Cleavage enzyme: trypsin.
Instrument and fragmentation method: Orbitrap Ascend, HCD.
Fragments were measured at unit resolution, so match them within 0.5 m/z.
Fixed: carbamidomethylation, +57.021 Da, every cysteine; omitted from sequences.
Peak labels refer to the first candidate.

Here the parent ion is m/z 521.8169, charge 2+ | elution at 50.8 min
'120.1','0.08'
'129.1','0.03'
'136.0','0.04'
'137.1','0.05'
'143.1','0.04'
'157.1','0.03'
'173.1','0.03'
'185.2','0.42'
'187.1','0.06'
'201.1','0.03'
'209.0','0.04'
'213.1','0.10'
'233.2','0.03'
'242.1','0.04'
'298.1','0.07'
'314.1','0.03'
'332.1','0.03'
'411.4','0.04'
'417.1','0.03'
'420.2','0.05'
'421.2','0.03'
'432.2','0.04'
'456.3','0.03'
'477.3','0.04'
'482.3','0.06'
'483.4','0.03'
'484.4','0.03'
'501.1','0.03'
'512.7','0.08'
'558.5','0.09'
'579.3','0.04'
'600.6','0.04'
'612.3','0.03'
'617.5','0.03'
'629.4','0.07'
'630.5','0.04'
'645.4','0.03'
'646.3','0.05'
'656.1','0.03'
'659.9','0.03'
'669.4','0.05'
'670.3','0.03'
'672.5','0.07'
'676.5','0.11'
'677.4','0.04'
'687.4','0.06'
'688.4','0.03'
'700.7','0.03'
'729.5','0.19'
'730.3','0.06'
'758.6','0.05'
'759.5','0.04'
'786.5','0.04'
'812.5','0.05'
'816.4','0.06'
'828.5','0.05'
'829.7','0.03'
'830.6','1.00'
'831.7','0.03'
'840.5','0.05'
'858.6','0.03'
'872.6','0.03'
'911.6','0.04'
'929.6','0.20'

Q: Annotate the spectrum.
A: y3 at 411.4, y4 at 558.5, y5 at 672.5, y6 at 729.5, y7 at 830.6, y8 at 929.6, b2 at 213.1, b8 at 858.6, y7-H2O at 812.5, y8-H2O at 911.6, b8-H2O at 840.5, y1 or a2 at 185.2, precursor-H2O++ at 512.7, imm. F at 120.1, y6 13C at 730.3, y7 13C at 831.7

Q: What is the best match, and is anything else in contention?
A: IVTGNFILR[Label:13C(6)15N(4)], probability 0.99

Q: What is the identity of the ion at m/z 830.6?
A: The ion observed at m/z 830.6 is y7. It represents the last 7 residues (TGNFILR), charge 1+.

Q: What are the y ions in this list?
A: y3, y4, y5, y6, y7 and y8.